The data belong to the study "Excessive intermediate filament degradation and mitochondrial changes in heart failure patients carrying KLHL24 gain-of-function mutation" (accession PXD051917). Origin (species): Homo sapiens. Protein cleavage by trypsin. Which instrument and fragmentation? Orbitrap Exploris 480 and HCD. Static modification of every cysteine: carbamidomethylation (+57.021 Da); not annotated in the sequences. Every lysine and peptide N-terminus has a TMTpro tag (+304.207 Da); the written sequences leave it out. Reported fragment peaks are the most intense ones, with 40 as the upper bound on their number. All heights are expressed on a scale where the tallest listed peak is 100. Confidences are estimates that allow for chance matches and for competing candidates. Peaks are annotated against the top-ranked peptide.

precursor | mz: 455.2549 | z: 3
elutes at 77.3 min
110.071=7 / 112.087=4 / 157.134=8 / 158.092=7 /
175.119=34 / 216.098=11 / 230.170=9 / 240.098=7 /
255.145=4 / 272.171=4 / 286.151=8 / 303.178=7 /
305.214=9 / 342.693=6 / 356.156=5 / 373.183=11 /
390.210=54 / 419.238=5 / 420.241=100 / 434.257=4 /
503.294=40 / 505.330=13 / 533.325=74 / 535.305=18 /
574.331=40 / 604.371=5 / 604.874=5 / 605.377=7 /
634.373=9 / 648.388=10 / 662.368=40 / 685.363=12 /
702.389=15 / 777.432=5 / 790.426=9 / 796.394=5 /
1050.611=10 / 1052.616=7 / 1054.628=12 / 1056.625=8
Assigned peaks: 112.087 -> immonium R-NH3, 158.092 -> y1-NH3, 175.119 -> y1, 216.098 -> int SQ, 286.151 -> y2-NH3, 303.178 -> y2, 305.214 -> tag ion, 342.693 -> y6-H2O^2, 373.183 -> y3-NH3, 390.210 -> y3, 420.241 -> b1, 503.294 -> y4, 505.330 -> a2, 533.325 -> b2, 574.331 -> y5, 634.373 -> a3, 662.368 -> b3, 685.363 -> y6-NH3, 702.389 -> y6, 790.426 -> b4
Assignment: DLEQAISQR (99%)
Modifications: only the fixed ones; Elemental formula: C51[13C]7H99N15[15N]2O20; Error: +0.1 ppm; Protein match: Transcription factor p65 (RELA, Q04206); Residues: 125-133; Organism: Homo sapiens; Observed mass: 1362.743 Da; Order not shown by the fragments: none